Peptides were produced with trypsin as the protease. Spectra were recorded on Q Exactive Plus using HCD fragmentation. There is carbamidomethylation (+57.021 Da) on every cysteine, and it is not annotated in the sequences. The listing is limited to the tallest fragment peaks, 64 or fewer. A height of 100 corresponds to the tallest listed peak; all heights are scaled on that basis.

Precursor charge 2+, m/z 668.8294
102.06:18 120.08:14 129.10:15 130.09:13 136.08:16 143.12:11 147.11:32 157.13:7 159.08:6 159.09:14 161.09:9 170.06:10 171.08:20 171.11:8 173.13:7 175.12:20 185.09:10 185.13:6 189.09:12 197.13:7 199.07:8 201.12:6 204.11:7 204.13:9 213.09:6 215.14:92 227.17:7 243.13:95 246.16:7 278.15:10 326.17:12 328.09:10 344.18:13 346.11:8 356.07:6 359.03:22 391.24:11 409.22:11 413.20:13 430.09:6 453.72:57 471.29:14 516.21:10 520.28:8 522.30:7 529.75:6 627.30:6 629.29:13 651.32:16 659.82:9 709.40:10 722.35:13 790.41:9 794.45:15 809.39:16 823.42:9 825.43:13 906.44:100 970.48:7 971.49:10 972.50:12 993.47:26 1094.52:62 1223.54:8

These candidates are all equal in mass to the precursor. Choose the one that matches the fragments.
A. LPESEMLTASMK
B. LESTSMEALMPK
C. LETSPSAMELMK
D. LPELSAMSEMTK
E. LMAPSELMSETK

C, peptide LETSPSAMELMK. b and y ions matched to peaks: 2 for A, 5 for B, 13 for C, 1 for D and 2 for E.

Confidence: high, 99%
Labelled peaks:
E immonium: 102.06
y(1)-H2O: 129.10
y(1)-NH3: 130.09
y(1): 147.11
internal SA: 159.08
internal TS-CO: 161.09
internal TS-H2O: 171.08
internal SP: 185.09
internal TS: 189.09
a(2): 215.14
b(2): 243.13
y(2): 278.15
b(3)-H2O: 326.17
b(3): 344.18
y(3): 391.24
b(4)-H2O: 413.20
y(8)^2+: 453.72
internal PSAME: 516.21
y(4): 520.28
internal PSAMEL: 629.29
y(5): 651.32
precursor-H2O^2+: 659.82
y(6): 722.35
y(7): 809.39
y(8): 906.44
y(9): 993.47
y(10): 1094.52